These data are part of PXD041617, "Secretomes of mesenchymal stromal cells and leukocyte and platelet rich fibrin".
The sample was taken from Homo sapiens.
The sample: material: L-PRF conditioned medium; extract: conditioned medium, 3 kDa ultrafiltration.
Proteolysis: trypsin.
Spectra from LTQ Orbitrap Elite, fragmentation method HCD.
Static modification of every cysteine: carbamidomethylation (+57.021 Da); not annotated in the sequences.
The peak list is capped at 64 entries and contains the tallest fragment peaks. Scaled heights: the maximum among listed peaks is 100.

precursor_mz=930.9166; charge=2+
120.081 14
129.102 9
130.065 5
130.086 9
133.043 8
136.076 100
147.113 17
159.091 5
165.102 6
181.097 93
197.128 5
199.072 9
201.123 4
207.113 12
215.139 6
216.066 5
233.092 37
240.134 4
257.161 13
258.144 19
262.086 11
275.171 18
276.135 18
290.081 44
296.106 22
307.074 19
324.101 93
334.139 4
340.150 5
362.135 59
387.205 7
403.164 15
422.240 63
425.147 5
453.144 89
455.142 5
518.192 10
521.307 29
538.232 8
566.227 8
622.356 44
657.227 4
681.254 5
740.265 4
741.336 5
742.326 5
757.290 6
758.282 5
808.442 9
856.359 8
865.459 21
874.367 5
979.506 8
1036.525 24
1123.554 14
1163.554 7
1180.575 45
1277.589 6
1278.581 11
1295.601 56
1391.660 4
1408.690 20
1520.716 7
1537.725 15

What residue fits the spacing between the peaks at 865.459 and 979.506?
Measured gap 114.047 versus residue mass 114.043: a match to asparagine (N).

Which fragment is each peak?
120.081: F immonium; 129.102: y1-H2O; 130.086: y1-NH3; 133.043: C(cam) immonium; 136.076: Y immonium; 147.113: y1; 159.091: W immonium; 201.123: int TV; 257.161: y2-H2O; 258.144: y2-NH3; 262.086: int CE-CO; 275.171: y2; 276.135: int FQ; 290.081: int CE; 296.106: a2; 324.101: b2; 387.205: int WTV; 403.164: int CEI; 422.240: y3; 425.147: a3; 453.144: b3; 518.192: int CEID; 521.307: y4; 538.232: a4; 566.227: b4; 622.356: y5; 681.254: b5; 808.442: y6; 865.459: y7; 979.506: y8; 1036.525: y9; 1123.554: y10; 1163.554: y11-NH3; 1180.575: y11; 1277.589: y12-H2O; 1278.581: y12-NH3; 1295.601: y12; 1391.660: y13-NH3; 1408.690: y13; 1537.725: y14

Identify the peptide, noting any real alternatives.
YCEIDGSGNGWTVFQK
Estimated probability: 0.99
Competing matches: none

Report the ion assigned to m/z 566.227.
The peak at m/z 566.227 is assigned to b4, which represents the first 4 residues (YCEI), charge 1+.

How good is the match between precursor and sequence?
The theoretical value, m/z 930.9147, yields a relative error of +2.0 ppm.

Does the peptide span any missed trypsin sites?
No, none.